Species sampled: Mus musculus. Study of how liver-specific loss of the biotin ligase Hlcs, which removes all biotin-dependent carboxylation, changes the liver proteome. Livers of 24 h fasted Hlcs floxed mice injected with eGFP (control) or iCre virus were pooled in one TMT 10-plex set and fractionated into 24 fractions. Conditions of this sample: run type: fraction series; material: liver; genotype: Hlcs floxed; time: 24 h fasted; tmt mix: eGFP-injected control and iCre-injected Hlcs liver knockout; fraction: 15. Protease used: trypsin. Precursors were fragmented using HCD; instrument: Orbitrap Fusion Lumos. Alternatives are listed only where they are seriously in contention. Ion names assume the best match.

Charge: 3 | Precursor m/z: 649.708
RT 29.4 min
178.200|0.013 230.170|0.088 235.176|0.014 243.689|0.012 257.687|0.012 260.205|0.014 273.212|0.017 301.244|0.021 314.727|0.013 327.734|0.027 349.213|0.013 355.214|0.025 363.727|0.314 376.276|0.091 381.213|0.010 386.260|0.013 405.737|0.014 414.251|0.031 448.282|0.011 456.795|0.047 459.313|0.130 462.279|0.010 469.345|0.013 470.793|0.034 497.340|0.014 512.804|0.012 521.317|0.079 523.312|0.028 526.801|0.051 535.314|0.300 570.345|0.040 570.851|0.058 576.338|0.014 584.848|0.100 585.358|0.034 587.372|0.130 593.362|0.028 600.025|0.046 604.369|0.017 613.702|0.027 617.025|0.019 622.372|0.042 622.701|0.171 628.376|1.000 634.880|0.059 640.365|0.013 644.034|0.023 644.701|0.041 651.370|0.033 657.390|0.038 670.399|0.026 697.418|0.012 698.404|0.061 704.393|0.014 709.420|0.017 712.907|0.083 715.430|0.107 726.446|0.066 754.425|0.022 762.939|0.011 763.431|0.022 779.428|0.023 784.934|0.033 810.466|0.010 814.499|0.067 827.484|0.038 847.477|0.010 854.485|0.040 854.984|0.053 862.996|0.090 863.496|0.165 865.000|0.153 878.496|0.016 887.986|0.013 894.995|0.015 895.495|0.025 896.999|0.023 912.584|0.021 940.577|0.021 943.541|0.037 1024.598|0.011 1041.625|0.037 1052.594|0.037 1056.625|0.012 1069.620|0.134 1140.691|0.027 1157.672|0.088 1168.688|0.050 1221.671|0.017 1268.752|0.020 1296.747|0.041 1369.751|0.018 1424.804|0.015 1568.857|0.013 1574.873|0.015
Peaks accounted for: {"y1+ +K[TMT6plex]": 376.276, "y2+ +M[Oxidation]": 523.312, "y3+ +Q": 651.370, "y4+ +Q": 779.428, "y5+ +V": 878.496, "y8+ +TIE": 1221.671, "b2++ +RK[TMT6plex]": 257.687, "b4+ +PD": 726.446, "b4++": 363.727, "b5++ +T": 414.251, "b6+ +I": 940.577, "b6++": 470.793, "b7+ +E": 1069.620, "b7++": 535.314, "b8+ +V": 1168.688, "b8++": 584.848, "b9+ +Q": 1296.747, "b10+ +Q": 1424.804, "b10++": 712.907, "y2-CH4SO+": 459.313, "y3-CH4SO+": 587.372, "y4-CH4SO+": 715.430, "y5-CH4SO+": 814.499, "y6-CH4SO+": 943.541, "y7-CH4SO+": 1056.625, "y8-CH4SO+": 1157.672, "y10-CH4SO+": 1369.751, "b2-NH3+": 497.340, "b4-NH3+": 709.420, "b4-NH3++": 355.214, "b5-NH3+": 810.466, "b5-NH3++": 405.737, "b6-NH3++": 462.279, "b7-NH3+": 1052.594, "b7-NH3++": 526.801, "b8-NH3++": 576.338, "b9-NH3++": 640.365, "b10-NH3++": 704.393, "a6+": 912.584, "a7+": 1041.625, "a8+": 1140.691, "a9+": 1268.752, "p-CH4SO+++": 628.376, "p-NH3+++": 644.034, "int(K[TMT6plex]PD)": 570.345, "whole tag": 230.170}
Plausible peptides:
- RK[TMT6plex]PDTIEVQQM[Oxidation]K[TMT6plex] [very high, 99%]
Modified residues: a TMT 6/10/11-plex tag on K2, oxidation on M11 and a TMT 6/10/11-plex tag on K12 | Elemental formula: C78[13C]8H149N21[15N]2O25S | Theoretical neutral mass: 1946.1025 Da | Bond coverage: 9 of 11 | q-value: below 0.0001 | Measured neutral mass: 1946.102 Da | Order taken from the database: R1-K2, P3-D4